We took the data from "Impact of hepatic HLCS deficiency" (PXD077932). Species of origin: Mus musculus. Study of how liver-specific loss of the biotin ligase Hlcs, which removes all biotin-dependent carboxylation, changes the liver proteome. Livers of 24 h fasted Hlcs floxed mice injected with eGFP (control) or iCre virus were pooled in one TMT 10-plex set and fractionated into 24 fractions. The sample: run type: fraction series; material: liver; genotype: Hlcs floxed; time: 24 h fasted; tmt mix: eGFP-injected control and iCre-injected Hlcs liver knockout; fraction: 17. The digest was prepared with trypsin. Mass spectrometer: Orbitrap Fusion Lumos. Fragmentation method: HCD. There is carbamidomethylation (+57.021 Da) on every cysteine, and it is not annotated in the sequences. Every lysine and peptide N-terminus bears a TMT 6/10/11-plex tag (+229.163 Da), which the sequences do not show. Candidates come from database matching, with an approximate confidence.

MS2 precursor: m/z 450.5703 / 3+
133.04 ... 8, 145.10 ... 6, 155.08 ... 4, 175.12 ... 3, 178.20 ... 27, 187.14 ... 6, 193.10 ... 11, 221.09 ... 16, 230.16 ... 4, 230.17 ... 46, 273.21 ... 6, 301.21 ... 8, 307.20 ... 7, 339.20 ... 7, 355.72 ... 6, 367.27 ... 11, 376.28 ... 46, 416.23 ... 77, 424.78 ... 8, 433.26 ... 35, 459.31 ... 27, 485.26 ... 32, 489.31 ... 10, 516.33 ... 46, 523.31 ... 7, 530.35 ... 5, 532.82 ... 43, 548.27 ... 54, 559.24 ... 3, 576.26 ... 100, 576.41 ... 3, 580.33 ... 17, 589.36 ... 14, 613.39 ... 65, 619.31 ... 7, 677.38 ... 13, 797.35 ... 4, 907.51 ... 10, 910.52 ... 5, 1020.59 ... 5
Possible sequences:
1. ADCPPGM(+15.99)K: almost certain
Modifications: oxidation on M7
Elemental formula: C51[13C]8H98N12[15N]2O17S2
Matched intensity: 66%
Observed mass: 1348.689 Da
Residues the ladder does not order: none
Fragment ions: b3 576.26, b2 416.23, y4-CH4SO 613.39, a3 548.27, y3-CH4SO 516.33, y1 376.28, cleaved tag 230.17, y2-CH4SO 459.31, y3 580.33, y4 677.38, b1 301.21, imm C(cam) 133.04, y2 523.31, y4-CH4SO²⁺ 307.20, y4²⁺ 339.20, a1 273.21, PG internal 155.08